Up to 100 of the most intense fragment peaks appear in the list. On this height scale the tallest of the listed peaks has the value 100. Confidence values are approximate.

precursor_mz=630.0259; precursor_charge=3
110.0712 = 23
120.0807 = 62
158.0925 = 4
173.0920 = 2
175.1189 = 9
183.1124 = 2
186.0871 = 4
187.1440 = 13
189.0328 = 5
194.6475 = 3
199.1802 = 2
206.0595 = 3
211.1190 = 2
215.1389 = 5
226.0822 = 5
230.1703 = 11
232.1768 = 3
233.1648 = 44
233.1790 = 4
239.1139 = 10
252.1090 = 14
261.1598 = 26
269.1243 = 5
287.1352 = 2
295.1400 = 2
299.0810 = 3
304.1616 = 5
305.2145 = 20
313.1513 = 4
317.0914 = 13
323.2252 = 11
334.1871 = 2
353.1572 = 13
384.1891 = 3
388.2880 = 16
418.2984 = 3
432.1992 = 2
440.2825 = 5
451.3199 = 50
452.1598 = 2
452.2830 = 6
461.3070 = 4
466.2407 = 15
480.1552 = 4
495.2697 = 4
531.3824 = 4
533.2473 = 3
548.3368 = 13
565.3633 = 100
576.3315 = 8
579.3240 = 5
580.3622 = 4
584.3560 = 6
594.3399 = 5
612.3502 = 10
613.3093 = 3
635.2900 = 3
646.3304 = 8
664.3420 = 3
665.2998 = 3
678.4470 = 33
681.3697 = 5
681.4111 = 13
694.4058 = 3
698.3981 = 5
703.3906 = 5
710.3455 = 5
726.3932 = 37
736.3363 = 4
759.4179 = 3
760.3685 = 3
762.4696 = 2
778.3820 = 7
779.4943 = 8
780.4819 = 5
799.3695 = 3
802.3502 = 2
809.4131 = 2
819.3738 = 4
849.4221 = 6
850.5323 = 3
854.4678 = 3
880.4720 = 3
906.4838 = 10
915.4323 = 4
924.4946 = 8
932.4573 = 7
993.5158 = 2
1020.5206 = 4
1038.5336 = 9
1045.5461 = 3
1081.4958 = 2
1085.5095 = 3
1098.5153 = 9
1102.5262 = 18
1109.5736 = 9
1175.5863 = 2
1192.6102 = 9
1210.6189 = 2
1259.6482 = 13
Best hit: FLITHNPTNATLNK[+304.2071]
Probability: 99%
Elemental formula: C79[13C]7H139N21[15N]2O24; Theoretical neutral mass: 1887.0539 Da; Matched intensity: 66%; Bonds covered: 9 of 13; Residues whose order the peaks leave open: F1-L2, I3-H5, P7-T8
Fragment matches:
y1: 451.3199
y2: 565.3633
y3: 678.4470
y4: 779.4943
y5: 850.5323
b2: 261.1598
b5: 612.3502
b6: 726.3932
b8: 924.4946
b9: 1038.5336
b10: 1109.5736
b11: 1210.6189
y2-17: 548.3368
y4-17: 762.4696
b5-18: 594.3399
b8-18: 906.4838
b9-18: 1020.5206
b11-18: 1192.6102
a2: 233.1648
a5: 584.3560
a6: 698.3981
internal NA-28: 158.0925
internal AT: 173.0920
internal NA: 186.0871
internal IT-28: 187.1440
internal TH-28: 211.1190
internal IT: 215.1389
internal TH: 239.1139
internal HN: 252.1090
internal TNA-18: 269.1243
internal TNA: 287.1352
internal NPT-18: 295.1400
internal NPT: 313.1513
internal THN: 353.1572
internal PTNA: 384.1891
internal ITHN: 466.2407
immonium H: 110.0712
immonium F: 120.0807
intact tag: 305.2145

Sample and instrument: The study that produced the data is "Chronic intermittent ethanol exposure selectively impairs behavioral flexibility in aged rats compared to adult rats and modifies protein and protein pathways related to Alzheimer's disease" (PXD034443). The sample was prepared from Rattus norvegicus. Sample details: material: hippocampus; time: young adult (8 weeks old at start); tmt mix: ethanol gavage and water gavage rats; fraction: 12. Digestion was done with trypsin. Recorded on Q Exactive HF.